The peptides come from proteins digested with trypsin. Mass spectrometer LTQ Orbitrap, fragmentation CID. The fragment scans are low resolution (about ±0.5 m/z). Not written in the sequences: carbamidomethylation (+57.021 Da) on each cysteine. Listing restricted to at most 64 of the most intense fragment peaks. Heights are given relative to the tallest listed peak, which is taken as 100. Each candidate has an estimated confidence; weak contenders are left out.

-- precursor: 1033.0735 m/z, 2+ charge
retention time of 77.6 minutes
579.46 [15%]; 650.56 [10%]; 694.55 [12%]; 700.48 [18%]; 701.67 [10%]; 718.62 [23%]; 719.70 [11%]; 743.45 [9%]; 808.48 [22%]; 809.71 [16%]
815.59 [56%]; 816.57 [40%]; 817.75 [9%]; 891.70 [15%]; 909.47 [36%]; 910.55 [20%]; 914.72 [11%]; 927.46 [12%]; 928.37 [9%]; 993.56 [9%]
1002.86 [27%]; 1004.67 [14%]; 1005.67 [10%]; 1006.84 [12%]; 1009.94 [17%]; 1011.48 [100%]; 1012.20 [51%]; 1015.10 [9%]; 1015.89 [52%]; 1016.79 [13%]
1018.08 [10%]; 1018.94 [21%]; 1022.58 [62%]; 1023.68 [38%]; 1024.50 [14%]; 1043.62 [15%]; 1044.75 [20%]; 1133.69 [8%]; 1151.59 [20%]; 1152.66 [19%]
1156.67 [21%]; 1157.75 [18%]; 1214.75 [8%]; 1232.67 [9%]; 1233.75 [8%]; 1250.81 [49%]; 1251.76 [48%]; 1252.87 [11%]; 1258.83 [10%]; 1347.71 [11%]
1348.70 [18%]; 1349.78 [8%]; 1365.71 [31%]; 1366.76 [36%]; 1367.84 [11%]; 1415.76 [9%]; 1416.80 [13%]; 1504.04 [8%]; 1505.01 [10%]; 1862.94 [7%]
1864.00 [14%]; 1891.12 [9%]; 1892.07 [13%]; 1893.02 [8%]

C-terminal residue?
R, that is, arginine.

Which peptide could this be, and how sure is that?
{"VLAFLRDVEITSASTTSVR": "confident"}

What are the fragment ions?
1022.58	y10
815.59	b7
1250.81	y12
1251.76	y12 isotope
1023.68	y10 isotope
909.47	y9
1365.71	y13
808.48	y8
1156.67	b10
1151.59	y11
910.55	y9 isotope
1348.70	y13-NH3
1157.75	b10 isotope
700.48	b6
891.70	y16 2+
1043.62	b9
1892.07	b18 isotope
1347.71	y13-H2O
914.72	b8
701.67	b6 isotope
1891.12	b18
1415.76	b13
1232.67	y12-H2O
1233.75	y12-H2O isotope
1349.78	y13-NH3 isotope
1504.04	y14-H2O
1862.94	a18

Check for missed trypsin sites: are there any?
n = 1; after R6.

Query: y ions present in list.
y8, y9, y10, y11, y12, y13 and y16.

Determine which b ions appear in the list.
b6, b7, b8, b9, b10, b13 and b18.